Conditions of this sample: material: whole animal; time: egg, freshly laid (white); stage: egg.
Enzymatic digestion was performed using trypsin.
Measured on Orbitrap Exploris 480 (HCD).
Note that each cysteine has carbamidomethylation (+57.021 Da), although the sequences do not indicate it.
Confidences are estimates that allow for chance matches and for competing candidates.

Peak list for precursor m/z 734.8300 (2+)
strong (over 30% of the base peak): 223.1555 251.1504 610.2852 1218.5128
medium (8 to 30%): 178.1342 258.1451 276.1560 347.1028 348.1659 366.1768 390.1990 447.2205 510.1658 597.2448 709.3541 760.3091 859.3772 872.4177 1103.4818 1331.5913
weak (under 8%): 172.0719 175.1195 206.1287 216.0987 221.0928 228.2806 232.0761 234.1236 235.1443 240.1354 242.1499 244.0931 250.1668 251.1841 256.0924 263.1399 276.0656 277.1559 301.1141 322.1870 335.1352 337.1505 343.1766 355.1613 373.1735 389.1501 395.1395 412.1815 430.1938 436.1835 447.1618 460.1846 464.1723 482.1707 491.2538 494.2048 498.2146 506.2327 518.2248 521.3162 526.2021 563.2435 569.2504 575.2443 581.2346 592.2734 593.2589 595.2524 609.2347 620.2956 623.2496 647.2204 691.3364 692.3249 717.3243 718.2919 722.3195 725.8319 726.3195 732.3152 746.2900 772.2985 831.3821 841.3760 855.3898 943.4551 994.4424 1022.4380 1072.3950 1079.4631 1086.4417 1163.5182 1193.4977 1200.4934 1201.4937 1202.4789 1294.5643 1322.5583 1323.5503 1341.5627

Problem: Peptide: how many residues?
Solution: A total of 12 residues.

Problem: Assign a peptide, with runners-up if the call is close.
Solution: HIDCAYVYGNEK
Probability: 99%
Competing matches: nothing close

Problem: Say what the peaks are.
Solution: int GN at 172.0719; int NE-28 at 216.0987; int YG at 221.0928; a2 at 223.1555; int CA at 232.0761; int YV-28 at 235.1443; int NE at 244.0931; b2 at 251.1504; y2-18 at 258.1451; int YV at 263.1399; int DC at 276.0656; y2 at 276.1560; int GNE at 301.1141; int YGN at 335.1352; int DCA at 347.1028; b3-18 at 348.1659; b3 at 366.1768; y3-17 at 373.1735; int IDC at 389.1501; y3 at 390.1990; int CAY at 395.1395; b7^2+ at 430.1938; y4 at 447.2205; int IDCA at 460.1846; int CAYV at 494.2048; a4 at 498.2146; int DCAY at 510.1658; b4 at 526.2021; a5 at 569.2504; y5-18 at 592.2734; y5-17 at 593.2589; b5 at 597.2448; y5 at 610.2852; y6-18 at 691.3364; y6-17 at 692.3249; y6 at 709.3541; parent-18^2+ at 725.8319; parent-17^2+ at 726.3195; a6 at 732.3152; b6 at 760.3091; a7 at 831.3821; b7-18 at 841.3760; y7-17 at 855.3898; b7 at 859.3772; y7 at 872.4177; y8 at 943.4551; a8 at 994.4424; b8 at 1022.4380; b9 at 1079.4631; y9 at 1103.4818; b10 at 1193.4977; y10-18 at 1200.4934; y10-17 at 1201.4937; y10 at 1218.5128; b11 at 1322.5583; b11 M+1 at 1323.5503; y11 at 1331.5913

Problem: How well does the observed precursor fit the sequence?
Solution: A theoretical m/z of 734.8299 puts the error at +0.1 ppm.

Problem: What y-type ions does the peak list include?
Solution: y2, y3, y4, y5, y6, y7, y8, y9, y10 and y11.

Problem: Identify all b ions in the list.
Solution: b2, b3, b4, b5, b6, b7, b8, b9, b10 and b11.

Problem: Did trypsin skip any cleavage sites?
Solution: Zero.